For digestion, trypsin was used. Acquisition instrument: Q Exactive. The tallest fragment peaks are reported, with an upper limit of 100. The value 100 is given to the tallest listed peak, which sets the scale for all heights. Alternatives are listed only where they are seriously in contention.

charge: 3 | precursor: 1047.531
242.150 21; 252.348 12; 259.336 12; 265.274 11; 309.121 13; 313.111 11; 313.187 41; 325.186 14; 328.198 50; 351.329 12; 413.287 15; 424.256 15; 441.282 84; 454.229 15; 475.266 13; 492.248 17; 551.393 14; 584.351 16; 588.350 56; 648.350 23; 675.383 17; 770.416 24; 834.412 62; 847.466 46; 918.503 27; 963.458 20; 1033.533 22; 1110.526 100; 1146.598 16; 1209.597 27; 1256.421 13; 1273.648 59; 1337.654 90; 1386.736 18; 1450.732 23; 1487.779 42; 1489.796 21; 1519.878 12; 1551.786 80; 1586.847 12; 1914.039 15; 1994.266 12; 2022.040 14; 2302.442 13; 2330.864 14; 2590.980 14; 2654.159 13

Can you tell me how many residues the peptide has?
It contains 28 residues.

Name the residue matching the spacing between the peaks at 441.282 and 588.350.
Between the peaks lies a gap of 147.068, matching phenylalanine (F), for which the residue mass is 147.068.

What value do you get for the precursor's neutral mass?
Subtract 1.00728 from the m/z and multiply the result by 3: 3139.571 Da.

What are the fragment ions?
QI internal (242.150) | AQI internal (313.187) | b3 (328.198) | a4 (413.287) | b4-NH3 (424.256) | b4 (441.282) | y4 (492.248) | y5-CH4SO (584.351) | b5 (588.350) | y5 (648.350) | b6 (675.383) | y7-CH4SO (770.416) | y7 (834.412) | b8 (847.466) | b9 (918.503) | y8 (963.458) | b10 (1033.533) | y9 (1110.526) | y10 (1209.597) | y11-CH4SO (1273.648) | y11 (1337.654) | y12-CH4SO (1386.736) | y12 (1450.732) | y13-CH4SO (1487.779) | y13 (1551.786) | y14-CH4SO (1586.847)

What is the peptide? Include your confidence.
KAQIFSTAADNQNTVTIQVFEGERPM(+15.99)TK (99%)

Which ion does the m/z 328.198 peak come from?
Ion: b3. m/z: 328.198. Corresponds to the first 3 residues (KAQ), charge 1+.

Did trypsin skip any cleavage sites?
1 missed: after K1.

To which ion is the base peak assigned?
The annotation at m/z 1110.526 is y9, which stands for the last 9 residues (FEGERPMTK), charge 1+.

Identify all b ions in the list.
b3, b4, b5, b6, b8, b9 and b10.